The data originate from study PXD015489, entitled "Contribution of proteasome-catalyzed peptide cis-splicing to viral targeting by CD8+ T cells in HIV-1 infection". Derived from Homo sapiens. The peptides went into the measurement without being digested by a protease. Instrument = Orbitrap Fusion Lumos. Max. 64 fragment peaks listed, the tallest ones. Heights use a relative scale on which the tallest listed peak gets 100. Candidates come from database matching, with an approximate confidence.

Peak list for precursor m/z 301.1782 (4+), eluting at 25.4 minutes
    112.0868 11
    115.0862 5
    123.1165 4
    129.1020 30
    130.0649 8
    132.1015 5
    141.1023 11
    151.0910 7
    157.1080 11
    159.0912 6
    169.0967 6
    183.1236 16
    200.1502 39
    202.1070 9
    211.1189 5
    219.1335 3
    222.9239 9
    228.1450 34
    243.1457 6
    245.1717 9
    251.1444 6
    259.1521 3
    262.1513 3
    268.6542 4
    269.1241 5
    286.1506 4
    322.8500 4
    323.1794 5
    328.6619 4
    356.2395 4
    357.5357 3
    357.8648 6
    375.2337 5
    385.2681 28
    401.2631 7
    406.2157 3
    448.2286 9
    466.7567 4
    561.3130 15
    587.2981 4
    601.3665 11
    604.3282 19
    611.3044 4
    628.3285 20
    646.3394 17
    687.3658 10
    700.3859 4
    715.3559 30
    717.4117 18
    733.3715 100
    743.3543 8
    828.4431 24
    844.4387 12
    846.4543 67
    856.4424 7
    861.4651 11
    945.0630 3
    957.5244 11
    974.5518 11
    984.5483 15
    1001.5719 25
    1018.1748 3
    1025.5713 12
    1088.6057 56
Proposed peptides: {"RAKERWRSL": "99%"}
Modified residues: none | Theoretical neutral mass: 1200.6840 Da | Precursor mass error: -0.2 ppm | Matched intensity: 34% | Bonds covered: 8 of 8 | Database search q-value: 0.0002 | From protein: TBC1 domain family member 14 (TBC1D14, Q9P2M4) | Protein positions: 432-440 | Taxon: Homo sapiens | Order taken from the database: none
Peak labels:
846.4543 → y6
200.1502 → a2
228.1450 → b2
828.4431 → y6-H2O
628.3285 → internal-ERWR
717.4117 → y5
561.3130 → y4
112.0868 → imm R-NH3
957.5244 → y7-NH3
974.5518 → y7
243.1457 → b4^2
159.0912 → imm W
375.2337 → y3
132.1015 → y1
211.1189 → b2-NH3
356.2395 → b3
700.3859 → y5-NH3
262.1513 → y8^4
219.1335 → y2
357.5357 → b8^3